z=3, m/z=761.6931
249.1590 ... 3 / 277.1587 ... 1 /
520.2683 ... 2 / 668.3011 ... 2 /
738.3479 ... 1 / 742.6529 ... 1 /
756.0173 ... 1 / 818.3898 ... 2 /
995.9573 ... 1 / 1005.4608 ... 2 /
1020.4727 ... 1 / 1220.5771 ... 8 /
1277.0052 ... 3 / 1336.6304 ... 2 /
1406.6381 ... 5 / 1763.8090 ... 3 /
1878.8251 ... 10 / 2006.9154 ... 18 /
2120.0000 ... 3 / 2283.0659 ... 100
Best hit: YLKDELDAN(deam)GNRQENFEAR
How sure: highly likely, 85%
Theoretical neutral mass: 2282.0564 Da
Error: +0.5 ppm
Matched intensity: 92%
Bonds covered: 7 of 18
Species: Caulobacter vibrioides
Precursor neutral mass: 2282.057 Da
Residues whose order the peaks leave open: E5-D7, G10-R19
Fragment ions: 1220.5771 -> y10; 668.3011 -> y11²⁺; 1406.6381 -> y12; 1763.8090 -> y15; 1878.8251 -> y16; 2006.9154 -> y17; 2120.0000 -> y18; 277.1587 -> b2; 520.2683 -> b4; 249.1590 -> a2; 756.0173 -> precursor-NH3³⁺; 2283.0659 -> precursor

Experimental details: This sample is of Caulobacter vibrioides NA1000 origin. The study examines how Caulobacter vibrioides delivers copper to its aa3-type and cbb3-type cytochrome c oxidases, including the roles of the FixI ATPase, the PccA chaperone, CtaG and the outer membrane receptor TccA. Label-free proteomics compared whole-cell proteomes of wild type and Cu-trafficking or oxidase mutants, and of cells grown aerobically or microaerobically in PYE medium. The proteins underwent trypsin digestion. Measured on timsTOF Pro.